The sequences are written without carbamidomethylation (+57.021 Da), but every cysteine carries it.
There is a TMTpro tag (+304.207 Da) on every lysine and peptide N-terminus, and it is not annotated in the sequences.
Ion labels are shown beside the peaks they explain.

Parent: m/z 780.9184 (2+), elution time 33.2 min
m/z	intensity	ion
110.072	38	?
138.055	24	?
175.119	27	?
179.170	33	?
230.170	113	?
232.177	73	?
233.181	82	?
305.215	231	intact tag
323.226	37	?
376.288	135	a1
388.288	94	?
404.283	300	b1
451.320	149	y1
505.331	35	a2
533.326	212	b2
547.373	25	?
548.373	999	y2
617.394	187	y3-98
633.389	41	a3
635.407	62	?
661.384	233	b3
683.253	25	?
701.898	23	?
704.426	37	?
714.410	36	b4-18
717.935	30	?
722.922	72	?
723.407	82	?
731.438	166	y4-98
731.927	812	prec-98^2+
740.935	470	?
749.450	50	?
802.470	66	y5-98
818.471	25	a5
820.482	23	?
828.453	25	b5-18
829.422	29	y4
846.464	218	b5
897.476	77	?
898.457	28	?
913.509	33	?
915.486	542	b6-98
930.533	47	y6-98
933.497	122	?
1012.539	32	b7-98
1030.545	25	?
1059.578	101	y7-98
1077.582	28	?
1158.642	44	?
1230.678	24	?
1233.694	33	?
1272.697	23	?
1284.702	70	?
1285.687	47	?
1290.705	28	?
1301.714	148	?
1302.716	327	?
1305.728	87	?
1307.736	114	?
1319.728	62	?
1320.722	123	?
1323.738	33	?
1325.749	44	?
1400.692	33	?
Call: VEQANS(ph)PK
Estimated confidence: 99%
Other candidates: none in contention
Modifications: phosphorylation on S6
Molecular formula: C52[13C]14H112N13[15N]4O23P
Calculated monoisotopic mass: 1559.8206 Da
Precursor error: +1.1 ppm
Share of listed intensity explained: 61%
Bond coverage: 7 of 7
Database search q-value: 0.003
Observed mass: 1559.822 Da
Stretches of unproven order: none

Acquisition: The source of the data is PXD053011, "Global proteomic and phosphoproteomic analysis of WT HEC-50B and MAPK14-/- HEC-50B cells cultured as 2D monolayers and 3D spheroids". Species: Homo sapiens. The sample: strain: HEC-50B; material: cells; time: 12 days culture; extract: phosphopeptides (Fe-NTA enrichment); mixed conditions: wild type and MAPK14 knockout, 2D monolayer and 3D spheroid; fraction: 2. Digestion protease: trypsin. Tandem mass spectra were obtained on Orbitrap Exploris 480 by means of HCD fragmentation.